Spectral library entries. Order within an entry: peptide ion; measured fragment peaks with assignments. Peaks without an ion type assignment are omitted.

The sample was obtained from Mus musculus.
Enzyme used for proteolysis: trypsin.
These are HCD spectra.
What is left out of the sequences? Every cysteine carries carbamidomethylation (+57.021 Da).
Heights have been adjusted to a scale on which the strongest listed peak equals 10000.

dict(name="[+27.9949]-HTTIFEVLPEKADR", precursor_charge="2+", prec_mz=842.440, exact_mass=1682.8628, x=np.array([110.071, 120.081, 166.061, 175.119, 267.109, 350.146, 368.157, 463.231, 481.241, 489.279, 628.310, 715.374, 757.353, 828.460, 833.435, 856.421, 927.527, 1056.571, 1203.638, 1316.723, 1417.770]), i=np.array([2491, 1001, 1542, 2474, 2073, 4583, 3449, 3170, 1685, 907, 834, 4929, 2043, 2820, 2202, 1215, 2657, 3608, 10000, 2616, 2096]), annotation=["Imm-H", "Imm-F", "b1", "y1", "b2", "b3-H2O", "b3", "b4-H2O", "b4", "y4", "b5", "y6", "b6", "y7", "precursor-H2O 2+", "b7", "y8", "y9", "y10", "y11", "y12"])
P(correct): 85%

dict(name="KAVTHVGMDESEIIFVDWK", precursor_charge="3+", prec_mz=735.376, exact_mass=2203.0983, x=np.array([102.055, 110.071, 120.081, 129.102, 130.086, 147.113, 159.091, 171.113, 217.082, 333.192, 347.206, 362.171, 448.219, 470.240, 534.760, 537.314, 547.287, 578.277, 633.791, 636.380, 642.797, 694.356, 699.341, 807.440, 920.525, 1284.589]), i=np.array([5258, 2931, 9045, 10000, 2649, 4192, 2991, 1583, 2145, 7837, 1610, 2244, 3743, 2662, 2329, 2573, 3144, 1851, 1975, 2089, 5191, 7584, 1875, 6989, 2815, 3559]), annotation=["Imm-E", "Imm-H", "Imm-F", "y1-H2O", "y1-NH3", "y1", "Imm-W", "internal AV", "internal ES", "y2", "b7 2+", "internal FVD", "y3", "b9 2+", "b10 2+", "b5", "y4", "b11 2+", "b12-H2O 2+", "b6", "b12 2+", "y5", "b13 2+", "y6", "y7", "b12"])
P(correct): 99%